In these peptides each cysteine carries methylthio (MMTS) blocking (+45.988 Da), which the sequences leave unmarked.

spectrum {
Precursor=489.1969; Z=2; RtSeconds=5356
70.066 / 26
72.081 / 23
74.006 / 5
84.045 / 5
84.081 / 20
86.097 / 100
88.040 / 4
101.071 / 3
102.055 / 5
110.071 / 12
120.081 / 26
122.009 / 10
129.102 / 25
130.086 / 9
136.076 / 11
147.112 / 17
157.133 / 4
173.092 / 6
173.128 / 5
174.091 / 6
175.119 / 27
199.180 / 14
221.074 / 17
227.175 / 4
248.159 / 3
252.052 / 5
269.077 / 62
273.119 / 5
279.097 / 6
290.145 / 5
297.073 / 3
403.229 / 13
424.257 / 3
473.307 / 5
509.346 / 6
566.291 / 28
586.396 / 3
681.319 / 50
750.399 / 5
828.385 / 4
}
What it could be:
  CFDYIDR (99%)
PTMs: only the fixed ones
Elemental formula: C42H60N10O13S2
Share of listed intensity explained: 60%
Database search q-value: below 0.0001
Protein's organism: Saccharomyces cerevisiae
Precursor neutral mass: 976.379 Da
Peak identities:
y1 175.119
y2 290.145
y3 403.229
y4 566.291
y5 681.319
y6 828.385
b2 297.073
y2-NH3 273.119
a1 122.009
a2 269.077
int DY 279.097
L/I immonium 86.097
D immonium 88.040
F immonium 120.081
Y immonium 136.076

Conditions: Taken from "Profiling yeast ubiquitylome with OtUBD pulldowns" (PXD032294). Species: Saccharomyces cerevisiae. Conditions of this sample: material: whole cell lysate, affinity pulldown eluate; medium: YPD; time: mid-exponential phase. The peptides come from proteins digested with trypsin. MS/MS acquired on Q Exactive.